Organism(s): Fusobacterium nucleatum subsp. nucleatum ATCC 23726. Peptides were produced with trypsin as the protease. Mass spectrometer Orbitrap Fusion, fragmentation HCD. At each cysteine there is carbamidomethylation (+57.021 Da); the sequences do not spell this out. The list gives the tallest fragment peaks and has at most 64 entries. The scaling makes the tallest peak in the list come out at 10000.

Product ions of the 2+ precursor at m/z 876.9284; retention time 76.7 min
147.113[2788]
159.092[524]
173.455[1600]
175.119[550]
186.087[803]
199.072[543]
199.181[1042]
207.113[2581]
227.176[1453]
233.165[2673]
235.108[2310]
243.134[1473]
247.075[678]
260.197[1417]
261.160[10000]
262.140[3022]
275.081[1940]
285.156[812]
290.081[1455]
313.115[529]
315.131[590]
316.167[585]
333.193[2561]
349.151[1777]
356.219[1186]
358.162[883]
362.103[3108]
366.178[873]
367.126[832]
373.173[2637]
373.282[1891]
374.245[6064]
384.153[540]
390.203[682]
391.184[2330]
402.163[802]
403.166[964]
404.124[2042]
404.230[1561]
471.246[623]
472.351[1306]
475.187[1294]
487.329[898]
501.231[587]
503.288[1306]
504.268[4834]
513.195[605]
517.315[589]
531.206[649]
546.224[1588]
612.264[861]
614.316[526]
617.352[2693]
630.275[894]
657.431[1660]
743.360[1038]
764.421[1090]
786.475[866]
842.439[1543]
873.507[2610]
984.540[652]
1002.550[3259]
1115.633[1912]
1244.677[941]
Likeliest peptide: YANCEIESEGQVLIK
Confidence: firm, 99%
Close rivals: none
Formula: C75H121N19O27S
Share of listed intensity explained: 30%
Bond coverage: 12 of 14
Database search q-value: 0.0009
Species: Fusobacterium nucleatum
Order not shown by the fragments: Y1-A2, G10-Q11
Fragment assignments:
1002.550	y9
147.113	y1
873.507	y8
207.113	a2
235.108	b2
404.124	int. NCE
1115.633	y10
373.282	y3
349.151	b3
657.431	y6
260.197	y2
472.351	y4
403.166	int. CEI
1244.677	y11
786.475	y7
285.156	int. GQV
402.163	int. SEGQ
984.540	y9-H2O
315.131	int. EGQ